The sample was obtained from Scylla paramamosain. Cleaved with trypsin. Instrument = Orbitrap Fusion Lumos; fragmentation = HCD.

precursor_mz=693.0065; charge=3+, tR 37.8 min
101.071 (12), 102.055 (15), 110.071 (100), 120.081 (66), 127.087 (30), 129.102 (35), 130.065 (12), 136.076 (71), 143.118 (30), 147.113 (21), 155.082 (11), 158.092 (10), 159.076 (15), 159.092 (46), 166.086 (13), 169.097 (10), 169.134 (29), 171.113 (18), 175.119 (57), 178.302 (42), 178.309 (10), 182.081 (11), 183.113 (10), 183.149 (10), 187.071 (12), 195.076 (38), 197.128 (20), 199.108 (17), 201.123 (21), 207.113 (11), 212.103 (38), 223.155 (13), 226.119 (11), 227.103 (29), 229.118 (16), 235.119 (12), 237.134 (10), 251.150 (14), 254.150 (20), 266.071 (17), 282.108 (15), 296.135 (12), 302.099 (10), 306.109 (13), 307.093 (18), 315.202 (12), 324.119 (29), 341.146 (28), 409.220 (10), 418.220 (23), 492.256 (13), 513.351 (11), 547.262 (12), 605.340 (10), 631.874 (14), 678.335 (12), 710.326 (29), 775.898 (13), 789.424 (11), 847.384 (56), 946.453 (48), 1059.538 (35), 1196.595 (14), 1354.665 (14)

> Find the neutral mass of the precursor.
Subtract 1.00728 from the m/z and multiply the result by 3: 2075.998 Da.

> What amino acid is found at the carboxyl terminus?
Arginine, R.

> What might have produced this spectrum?
NPEWPVGTHLVHYEGWR (prob. 99%)

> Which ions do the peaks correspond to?
ion	m/z
y_1	175.119
y_3	418.220
y_4	547.262
y_5	710.326
y_6	847.384
y_7	946.453
y_8	1059.538
y_9	1196.595
y_11	1354.665
y_13^2	775.898
b_2	212.103
b_3	341.146
y_1-17	158.092
b_2-17	195.076
b_3-17	324.119
internal GT	159.076
internal PV-28	169.134
internal EG	187.071
internal PV	197.128
internal PE-28	199.108
internal HL-28	223.155
internal PE	227.103
internal VH	237.134
internal HL	251.150
internal PVG	254.150
internal GTH	296.135
internal GTHL	409.220
internal PVGTH	492.256
internal PVGTHL	605.340
Imm-E	102.055
Imm-H	110.071
Imm-Y	136.076
Imm-W	159.092